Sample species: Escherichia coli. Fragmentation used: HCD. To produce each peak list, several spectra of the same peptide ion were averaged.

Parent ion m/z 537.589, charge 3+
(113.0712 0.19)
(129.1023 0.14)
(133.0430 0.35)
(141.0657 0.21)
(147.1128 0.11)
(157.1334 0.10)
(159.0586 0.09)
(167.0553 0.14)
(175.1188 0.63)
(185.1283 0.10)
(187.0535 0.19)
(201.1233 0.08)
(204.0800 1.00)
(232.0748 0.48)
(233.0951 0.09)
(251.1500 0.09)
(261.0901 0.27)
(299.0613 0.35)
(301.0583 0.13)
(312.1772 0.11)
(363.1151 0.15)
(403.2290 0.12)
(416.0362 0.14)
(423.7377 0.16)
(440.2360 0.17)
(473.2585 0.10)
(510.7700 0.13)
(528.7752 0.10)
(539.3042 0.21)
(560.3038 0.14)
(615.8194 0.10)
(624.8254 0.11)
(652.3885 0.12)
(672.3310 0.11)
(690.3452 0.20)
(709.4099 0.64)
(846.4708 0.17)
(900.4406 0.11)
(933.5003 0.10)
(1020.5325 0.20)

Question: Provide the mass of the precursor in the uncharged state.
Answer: It is 1609.745 Da, since (m/z − 1.00728) × 3 gives that value.

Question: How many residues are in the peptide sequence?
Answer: Residue count: 14.

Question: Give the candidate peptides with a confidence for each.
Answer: C[+57.0215]AMEVSSHGLVQHR (99%)

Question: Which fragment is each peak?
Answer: 133.0430 (a1); 175.1188 (y1); 204.0800 (a2); 232.0748 (b2); 233.0951 (internal ME-CO); 261.0901 (internal ME); 312.1772 (y2); 363.1151 (b3); 423.7377 (y7++); 440.2360 (y3); 510.7700 (y9++); 539.3042 (y4); 560.3038 (y10++); 615.8194 (y11-H2O++); 624.8254 (y11++); 652.3885 (y5); 690.3452 (y12++); 709.4099 (y6); 846.4708 (y7); 933.5003 (y8); 1020.5325 (y9)